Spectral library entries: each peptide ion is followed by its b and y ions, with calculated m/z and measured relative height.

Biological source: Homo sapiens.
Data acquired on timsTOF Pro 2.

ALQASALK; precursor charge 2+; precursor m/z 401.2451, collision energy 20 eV
260.197 <5> <y2>
313.187 <6> <b3>
331.234 <7> <y3>
384.224 <5> <b4>
418.266 <4> <y4>
471.256 <9> <b5>
489.303 <48> <y5>
542.293 <13> <b6>
617.362 <100> <y6>
655.377 <8> <b7>
730.446 <3> <y7>

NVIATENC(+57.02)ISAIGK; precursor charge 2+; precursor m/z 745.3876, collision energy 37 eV
214.119 <88> <b2>
317.218 <55> <y3>
327.203 <66> <b3>
388.255 <62> <y4>
398.240 <82> <b4>
475.287 <50> <y5>
499.287 <100> <b5>
588.372 <45> <y6>
748.402 <48> <y7>
862.445 <39> <y8>
991.488 <23> <y9>
1092.535 <87> <y10>
1163.573 <88> <y11>
1173.557 <27> <b11>
1276.657 <31> <y12>

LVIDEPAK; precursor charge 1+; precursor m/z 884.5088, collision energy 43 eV
315.203 <34> <y3>
326.244 <90> <b3>
441.271 <50> <b4>
444.245 <57> <y4>
559.272 <100> <y5>
672.356 <50> <y6>
738.403 <6> <b7>
771.425 <64> <y7>

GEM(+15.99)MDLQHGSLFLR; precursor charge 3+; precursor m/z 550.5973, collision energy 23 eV
334.107 <80> <b3>
415.238 <35> <y7^2>
435.271 <74> <y3>
465.147 <36> <b4>
479.267 <82> <y8^2>
535.809 <59> <y9^2>
548.355 <24> <y4>
551.718 <10> <b10^2>
580.174 <19> <b5>
593.322 <100> <y10^2>
635.388 <58> <y5>
658.843 <96> <y11^2>
681.794 <53> <b12^2>
692.409 <41> <y6>
693.258 <50> <b6>
732.360 <83> <y12^2>
821.317 <45> <b7>
829.468 <43> <y7>
957.526 <32> <y8>

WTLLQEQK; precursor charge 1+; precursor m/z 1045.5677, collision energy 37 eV
401.218 <100> <b3>
532.273 <87> <y4>
642.361 <66> <b5>
758.441 <64> <y6>
771.404 <42> <b6>
899.462 <50> <b7>

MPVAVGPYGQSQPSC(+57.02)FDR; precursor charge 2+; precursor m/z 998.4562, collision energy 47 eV
328.169 <48> <b3>
399.206 <87> <b4>
437.214 <100> <y3>
498.274 <72> <b5>
555.296 <64> <b6>
684.277 <34> <y5>
781.330 <53> <y6>
872.433 <16> <b9>
909.388 <58> <y7>
1000.492 <18> <b10>
1087.524 <24> <b11>
1181.500 <32> <y10>
1215.583 <49> <b12>
1344.564 <18> <y11>
1498.638 <25> <y13>
1668.744 <25> <y15>

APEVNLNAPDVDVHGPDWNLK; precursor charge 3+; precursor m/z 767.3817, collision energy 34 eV
298.140 <29> <b3>
374.240 <27> <y3>
397.208 <83> <b4>
483.743 <27> <y8^2>
511.251 <14> <b5>
533.277 <65> <y9^2>
560.319 <31> <y4>
590.791 <16> <y10^2>
624.335 <38> <b6>
640.325 <100> <y11^2>
697.839 <16> <y12^2>
736.362 <23> <b14^2>
738.378 <22> <b7>
746.365 <61> <y13^2>
764.873 <36> <b15^2>
772.399 <15> <y6>
781.884 <40> <y14^2>
809.415 <39> <b8>
813.400 <26> <b16^2>
829.420 <37> <y7>
838.905 <43> <y15^2>
870.913 <9> <b17^2>
895.447 <48> <y16^2>
906.468 <7> <b9>
952.469 <35> <y17^2>
963.953 <27> <b18^2>
966.479 <26> <y8>
1002.003 <16> <y18^2>
1020.974 <24> <b19^2>
1021.495 <29> <b10>
1065.548 <15> <y9>
1066.524 <15> <y19^2>
1120.563 <22> <b11>
1180.575 <19> <y10>
1235.590 <7> <b12>
1279.643 <18> <y11>
1334.659 <10> <b13>
1471.718 <10> <b14>
1491.723 <9> <y13>
1562.760 <4> <y14>

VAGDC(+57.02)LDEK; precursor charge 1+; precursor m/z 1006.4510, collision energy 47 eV
391.182 <91> <y3>
504.266 <63> <y4>
616.276 <100> <b6>
731.303 <18> <b7>
836.345 <84> <y7>
907.383 <86> <y8>

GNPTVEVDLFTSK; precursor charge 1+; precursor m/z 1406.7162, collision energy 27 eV
482.261 <100> <y4>
595.345 <10> <y5>
809.440 <97> <y7>
812.378 <78> <b8>
1173.579 <83> <b11>

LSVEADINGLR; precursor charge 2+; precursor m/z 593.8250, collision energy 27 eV
288.203 <54> <y2>
300.192 <32> <b3>
345.224 <33> <y3>
429.234 <16> <b4>
459.267 <43> <y4>
500.271 <31> <b5>
572.352 <81> <y5>
615.298 <40> <b6>
687.378 <51> <y6>
728.383 <43> <b7>
758.416 <100> <y7>
842.425 <19> <b8>
887.458 <91> <y8>
899.447 <18> <b9>
986.527 <19> <y9>
1073.559 <51> <y10>

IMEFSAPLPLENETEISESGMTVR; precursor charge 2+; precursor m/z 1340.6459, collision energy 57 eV
563.297 <64> <y5>
650.329 <56> <y6>
679.312 <57> <b6>
776.365 <45> <b7>
779.372 <83> <y7>
866.404 <54> <y8>
889.449 <87> <b8>
979.488 <77> <y9>
1209.578 <46> <y11>
1228.628 <51> <b11>
1338.621 <43> <y12>
1342.671 <100> <b12>